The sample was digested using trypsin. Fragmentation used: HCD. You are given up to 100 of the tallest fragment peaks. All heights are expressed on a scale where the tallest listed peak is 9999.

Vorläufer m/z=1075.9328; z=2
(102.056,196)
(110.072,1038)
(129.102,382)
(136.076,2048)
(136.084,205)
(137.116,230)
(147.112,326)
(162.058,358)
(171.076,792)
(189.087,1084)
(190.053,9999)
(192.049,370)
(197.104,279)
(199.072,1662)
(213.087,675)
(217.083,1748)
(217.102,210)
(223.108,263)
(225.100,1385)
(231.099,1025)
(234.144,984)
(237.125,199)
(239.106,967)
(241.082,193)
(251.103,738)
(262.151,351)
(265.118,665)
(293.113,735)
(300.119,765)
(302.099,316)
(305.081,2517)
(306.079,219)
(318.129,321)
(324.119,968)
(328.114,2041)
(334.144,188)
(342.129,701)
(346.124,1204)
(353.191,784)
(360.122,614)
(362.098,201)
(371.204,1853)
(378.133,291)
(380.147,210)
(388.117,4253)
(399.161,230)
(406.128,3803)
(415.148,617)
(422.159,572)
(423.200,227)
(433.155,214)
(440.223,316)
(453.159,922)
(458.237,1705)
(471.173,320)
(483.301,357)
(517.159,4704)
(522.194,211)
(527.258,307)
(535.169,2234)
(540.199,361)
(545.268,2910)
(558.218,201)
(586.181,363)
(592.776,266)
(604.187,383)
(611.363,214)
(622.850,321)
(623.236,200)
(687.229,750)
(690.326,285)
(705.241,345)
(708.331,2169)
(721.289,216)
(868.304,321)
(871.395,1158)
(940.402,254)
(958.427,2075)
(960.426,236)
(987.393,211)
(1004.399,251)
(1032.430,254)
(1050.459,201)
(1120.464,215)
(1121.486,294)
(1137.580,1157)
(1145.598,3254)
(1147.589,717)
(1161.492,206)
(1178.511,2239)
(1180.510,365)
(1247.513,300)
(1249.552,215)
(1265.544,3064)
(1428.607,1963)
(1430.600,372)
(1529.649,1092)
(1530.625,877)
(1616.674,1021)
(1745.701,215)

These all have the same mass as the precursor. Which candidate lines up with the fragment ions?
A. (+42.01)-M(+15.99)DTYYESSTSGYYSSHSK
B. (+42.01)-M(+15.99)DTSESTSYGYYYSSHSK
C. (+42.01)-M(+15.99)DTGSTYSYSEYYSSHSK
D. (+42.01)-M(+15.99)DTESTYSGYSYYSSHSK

Pick D, (+42.01)-M(+15.99)DTESTYSGYSYYSSHSK.

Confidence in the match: near certain, 99%
Ion assignments:
147.112 y1
234.144 y2
371.204 y3
458.237 y4
545.268 y5
708.331 y6
871.395 y7
958.427 y8
1121.486 y9
1178.511 y10
1265.544 y11
1428.607 y12
1529.649 y13
1616.674 y14
190.053 b1
305.081 b2
406.128 b3
535.169 b4
129.102 y1-18
353.191 y3-18
440.223 y4-18
527.258 y5-18
690.326 y6-18
1161.492 y10-17
241.082 b2-64
342.129 b3-64
388.117 b3-18
471.173 b4-64
517.159 b4-18
604.187 b5-18
705.241 b6-18
868.304 b7-18
162.058 a1
378.133 a3
171.076 int ST-18
189.087 int ST
197.104 int SH-28
199.072 int DT-18
213.087 int TE-18
217.083 int DT
223.108 int YS-28
225.100 int SH
231.099 int TE
237.125 int TY-28
251.103 int YS
265.118 int TY
300.119 int TES-18
318.129 int TES
328.114 int DTE-18
346.124 int DTE
399.161 int SSHS
433.155 int DTES
102.056 E immonium
110.072 H immonium
136.076 Y immonium